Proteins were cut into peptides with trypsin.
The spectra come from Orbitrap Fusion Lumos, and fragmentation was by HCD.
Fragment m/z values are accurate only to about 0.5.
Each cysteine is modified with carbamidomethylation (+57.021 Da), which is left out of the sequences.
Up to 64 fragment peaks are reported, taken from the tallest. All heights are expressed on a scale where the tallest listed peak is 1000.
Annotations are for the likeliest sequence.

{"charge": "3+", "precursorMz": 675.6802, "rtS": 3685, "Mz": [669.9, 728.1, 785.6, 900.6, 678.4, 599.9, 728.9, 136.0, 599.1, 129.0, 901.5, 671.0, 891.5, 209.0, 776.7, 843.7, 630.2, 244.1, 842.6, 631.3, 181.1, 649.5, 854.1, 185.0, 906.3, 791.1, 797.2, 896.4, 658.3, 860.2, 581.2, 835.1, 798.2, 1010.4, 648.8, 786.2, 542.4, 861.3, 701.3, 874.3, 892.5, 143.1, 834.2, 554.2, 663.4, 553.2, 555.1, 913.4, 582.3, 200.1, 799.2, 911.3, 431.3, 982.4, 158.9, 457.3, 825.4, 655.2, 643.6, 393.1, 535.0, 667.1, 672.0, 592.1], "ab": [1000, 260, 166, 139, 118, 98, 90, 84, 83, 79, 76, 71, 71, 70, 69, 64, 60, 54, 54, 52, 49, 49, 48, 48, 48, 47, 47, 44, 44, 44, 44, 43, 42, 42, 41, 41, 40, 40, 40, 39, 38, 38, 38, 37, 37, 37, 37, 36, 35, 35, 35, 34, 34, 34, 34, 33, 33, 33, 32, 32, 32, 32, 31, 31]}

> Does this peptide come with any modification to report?
The answer is no.

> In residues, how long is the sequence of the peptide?
18 amino acid residues.

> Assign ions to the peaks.
542.4 = y9++ | 599.1 = y10++ +N | 648.8 = y11++ +V | 728.1 = y13++ +TG | 785.6 = y14++ +D | 900.6 = y16++ +DD | 553.2 = b5-H2O | 669.9 = precursor-H2O+++

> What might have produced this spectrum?
QPDDDTGVNGIVLLCRPR
Confidence: 99%

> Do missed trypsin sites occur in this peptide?
Missed cleavages: none.

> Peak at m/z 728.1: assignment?
The peak at m/z 728.1 is the ion y13++, which here means the last 13 residues (TGVNGIVLLCRPR), charge 2+.

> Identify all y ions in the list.
y9, y10, y11, y13, y14 and y16.